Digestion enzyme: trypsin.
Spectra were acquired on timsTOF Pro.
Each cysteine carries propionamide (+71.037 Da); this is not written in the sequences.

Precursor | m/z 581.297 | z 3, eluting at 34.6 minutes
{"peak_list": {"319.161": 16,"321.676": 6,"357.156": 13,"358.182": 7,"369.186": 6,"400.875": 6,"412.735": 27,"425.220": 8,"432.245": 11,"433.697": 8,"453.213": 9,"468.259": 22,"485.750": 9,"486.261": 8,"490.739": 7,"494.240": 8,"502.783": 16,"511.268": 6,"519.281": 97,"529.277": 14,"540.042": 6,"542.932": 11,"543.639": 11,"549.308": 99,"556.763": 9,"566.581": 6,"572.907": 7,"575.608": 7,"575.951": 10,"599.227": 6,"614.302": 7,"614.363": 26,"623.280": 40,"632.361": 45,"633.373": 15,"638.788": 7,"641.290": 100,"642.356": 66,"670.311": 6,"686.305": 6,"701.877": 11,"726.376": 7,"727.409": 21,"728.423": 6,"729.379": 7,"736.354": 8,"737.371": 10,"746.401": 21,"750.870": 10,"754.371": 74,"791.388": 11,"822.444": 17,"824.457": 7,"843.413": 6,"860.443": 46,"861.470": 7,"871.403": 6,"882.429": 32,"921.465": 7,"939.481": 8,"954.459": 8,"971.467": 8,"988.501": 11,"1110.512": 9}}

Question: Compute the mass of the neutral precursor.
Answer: A neutral mass of 1740.869 Da follows from (m/z − 1.00728) × 3.

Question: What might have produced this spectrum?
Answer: IHSSSEIQNNISLN[+0.9840]GK
Confidence in the match: 0.95

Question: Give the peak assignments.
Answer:
- y3, 319.161
- y4, 432.245
- y5, 519.281
- y6, 632.361
- y7, 746.401
- y8, 860.443
- y9, 988.501
- b4, 425.220
- b6, 641.290
- b7, 754.371
- b8, 882.429
- b10, 1110.512
- y7-NH3, 729.379
- y8-NH3, 843.413
- y9-NH3, 971.467
- y9-H2O++, 485.750
- y14-H2O++, 737.371
- b5-H2O, 494.240
- b6-H2O, 623.280
- b7-H2O, 736.354
- a7, 726.376

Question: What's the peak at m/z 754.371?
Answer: The annotation at m/z 754.371 is b7, which stands for the first 7 residues (IHSSSEI), charge 1+.

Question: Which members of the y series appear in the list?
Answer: y3, y4, y5, y6, y7, y8 and y9.